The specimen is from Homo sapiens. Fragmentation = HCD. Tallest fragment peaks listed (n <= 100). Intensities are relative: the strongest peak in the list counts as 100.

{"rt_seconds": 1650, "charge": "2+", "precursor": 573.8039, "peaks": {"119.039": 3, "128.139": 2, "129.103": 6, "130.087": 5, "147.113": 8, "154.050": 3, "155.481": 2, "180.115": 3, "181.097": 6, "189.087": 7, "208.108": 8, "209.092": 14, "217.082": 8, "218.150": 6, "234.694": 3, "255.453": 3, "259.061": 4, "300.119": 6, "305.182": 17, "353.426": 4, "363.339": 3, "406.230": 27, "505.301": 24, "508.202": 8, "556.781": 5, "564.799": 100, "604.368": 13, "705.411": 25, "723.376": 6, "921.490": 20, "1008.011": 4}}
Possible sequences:
1. QPSETVVTSAK [high, 99%]
Chemical formula: C48H83N13O19 | Calculated monoisotopic mass: 1145.5928 Da | Error: +0.4 ppm | Protein: Perilipin-5 (PLIN5, Q00G26) | Protein positions: 109-119 | Taxon: Homo sapiens | Measured neutral mass: 1145.593 Da | Order not shown by the fragments: Q1-P2, S3-E4
Fragment annotation:
* 129.103 = y1-H2O
* 130.087 = y1-NH3
* 147.113 = y1
* 189.087 = internal TS
* 208.108 = b2-H2O
* 209.092 = b2-NH3
* 217.082 = internal SE
* 218.150 = y2
* 305.182 = y3
* 406.230 = y4
* 505.301 = y5
* 564.799 = parent-H2O^2+
* 604.368 = y6
* 705.411 = y7
* 921.490 = y9